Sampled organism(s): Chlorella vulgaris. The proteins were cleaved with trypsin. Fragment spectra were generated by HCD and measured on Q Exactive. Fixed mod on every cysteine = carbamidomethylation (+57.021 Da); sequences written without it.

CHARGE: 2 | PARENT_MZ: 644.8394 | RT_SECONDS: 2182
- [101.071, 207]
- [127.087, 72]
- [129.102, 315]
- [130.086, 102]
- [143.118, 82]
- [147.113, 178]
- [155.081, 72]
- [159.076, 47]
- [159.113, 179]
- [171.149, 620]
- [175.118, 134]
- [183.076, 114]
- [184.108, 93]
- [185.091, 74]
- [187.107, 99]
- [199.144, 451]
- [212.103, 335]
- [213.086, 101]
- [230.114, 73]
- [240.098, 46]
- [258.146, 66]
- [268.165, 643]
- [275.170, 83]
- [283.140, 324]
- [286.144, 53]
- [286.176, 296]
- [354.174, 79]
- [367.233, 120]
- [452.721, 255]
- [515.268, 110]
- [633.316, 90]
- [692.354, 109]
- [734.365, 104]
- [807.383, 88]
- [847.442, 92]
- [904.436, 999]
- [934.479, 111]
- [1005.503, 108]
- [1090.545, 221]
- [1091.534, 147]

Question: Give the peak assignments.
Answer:
  904.436 y9
  268.165 b3-H2O
  171.149 a2
  199.144 b2
  212.103 int(QT-H2O)
  129.102 y1-H2O
  286.176 b3
  452.721 y9++
  1090.545 y11
  101.071 imm Q
  147.113 y1
  367.233 b4-H2O
  692.354 y7
  130.086 y1-NH3
  213.086 int(PD)
  187.107 y2-NH3
  807.383 y8
  275.170 y3
  185.091 int(PD-CO)
  230.114 int(QT)
  258.146 y3-NH3

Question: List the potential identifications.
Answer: VVSVPDTSQTAGK
Match confidence: 0.99
Other candidates: -

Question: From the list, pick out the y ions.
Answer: y1, y3, y7, y8, y9 and y11.

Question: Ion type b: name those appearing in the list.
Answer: b2 and b3.

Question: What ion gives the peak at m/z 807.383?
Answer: m/z: 807.383 | Ion: y8 | Description: the last 8 residues (DTSQTAGK), charge 1+

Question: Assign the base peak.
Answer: m/z: 904.436 | Ion: y9 | Description: the last 9 residues (PDTSQTAGK), charge 1+